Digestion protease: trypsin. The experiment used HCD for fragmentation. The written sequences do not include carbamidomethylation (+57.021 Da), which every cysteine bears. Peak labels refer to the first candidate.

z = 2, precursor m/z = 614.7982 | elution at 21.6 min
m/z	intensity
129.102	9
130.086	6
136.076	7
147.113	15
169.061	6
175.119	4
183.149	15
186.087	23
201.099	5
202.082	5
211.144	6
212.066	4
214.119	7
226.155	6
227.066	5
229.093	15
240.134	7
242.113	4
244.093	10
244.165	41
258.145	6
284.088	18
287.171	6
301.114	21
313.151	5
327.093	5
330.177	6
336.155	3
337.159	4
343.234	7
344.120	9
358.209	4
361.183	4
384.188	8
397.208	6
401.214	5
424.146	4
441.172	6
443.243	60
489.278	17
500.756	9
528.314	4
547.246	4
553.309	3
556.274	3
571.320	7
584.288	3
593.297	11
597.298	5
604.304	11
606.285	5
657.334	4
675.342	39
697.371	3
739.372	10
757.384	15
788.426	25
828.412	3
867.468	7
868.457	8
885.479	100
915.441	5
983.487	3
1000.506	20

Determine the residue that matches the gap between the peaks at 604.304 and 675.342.
The two peaks differ by 71.038; this matches alanine (A), residue mass 71.037.

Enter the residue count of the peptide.
The peptide has 11 residues.

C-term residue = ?
Lysine [K].

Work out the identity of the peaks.
129.102: y1-H2O
130.086: y1-NH3
147.113: y1
183.149: internal PL-CO
201.099: a2
211.144: internal PL
212.066: b2-NH3
229.093: b2
244.093: internal QD
258.145: y2-H2O
327.093: b3-NH3
344.120: b3
397.208: internal DPLA
424.146: b4-NH3
441.172: b4
443.243: y8++
489.278: y4
500.756: y9++
553.309: internal PLADR
556.274: y10-NH3++
604.304: y5
606.285: parent-NH3++
657.334: y6-H2O
675.342: y6
788.426: y7
867.468: y8-H2O
868.457: y8-NH3
885.479: y8
983.487: y9-NH3
1000.506: y9

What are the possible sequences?
[Carbamyl]-GQDPLADRGEK
Reliability: high, 99%

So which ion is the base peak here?
For m/z 885.479, the assignment is y8: the last 8 residues (PLADRGEK), charge 1+.